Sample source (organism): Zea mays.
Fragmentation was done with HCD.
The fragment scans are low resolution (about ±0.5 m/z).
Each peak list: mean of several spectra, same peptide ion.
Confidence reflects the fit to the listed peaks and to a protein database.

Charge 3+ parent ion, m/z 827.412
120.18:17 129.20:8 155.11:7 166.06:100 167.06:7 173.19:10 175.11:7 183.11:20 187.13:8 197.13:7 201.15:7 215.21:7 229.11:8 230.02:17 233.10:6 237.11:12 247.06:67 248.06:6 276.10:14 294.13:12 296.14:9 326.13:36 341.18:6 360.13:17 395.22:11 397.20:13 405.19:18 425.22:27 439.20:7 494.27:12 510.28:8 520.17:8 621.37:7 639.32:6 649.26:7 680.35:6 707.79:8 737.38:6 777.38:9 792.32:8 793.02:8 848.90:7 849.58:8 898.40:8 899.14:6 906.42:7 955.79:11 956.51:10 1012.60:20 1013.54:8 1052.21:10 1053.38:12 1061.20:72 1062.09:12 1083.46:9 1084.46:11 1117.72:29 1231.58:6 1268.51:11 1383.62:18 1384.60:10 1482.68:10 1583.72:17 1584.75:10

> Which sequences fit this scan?
1) VM[Oxidation]LPLDVITVDNTFEKEDETR [99%]

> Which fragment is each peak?
ion	m/z
y18++	1061.20
b2	247.06
y19++	1117.72
y17++	1012.60
y11	1383.62
y3	405.19
b3	360.13
immonium F	120.18
b2-NH3	230.02
y13	1583.72
y2	276.10
y8	1053.38
y16++	955.79
y10	1268.51
y12	1482.68
y11 13C	1384.60
y18-H2O++	1052.21
y13 13C	1584.75
y6	777.38
y18+++	707.79
b2-H2O or b4++	229.11
y4	520.17
y13++	792.32
y15++	898.40
y14++	848.90
y1	175.11
b4-H2O	439.20
y5	649.26
y7	906.42

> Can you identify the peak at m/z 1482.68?
The peak at m/z 1482.68 is assigned to y12, which represents the last 12 residues (VDNTFEKEDETR), charge 1+.

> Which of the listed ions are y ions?
y1, y2, y3, y4, y5, y6, y7, y8, y10, y11, y12, y13, y14, y15, y16, y17, y18 and y19.

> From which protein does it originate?
Beta-amylase (BMY1, P55005), residues 14 to 34.

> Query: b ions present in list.
b2 and b3.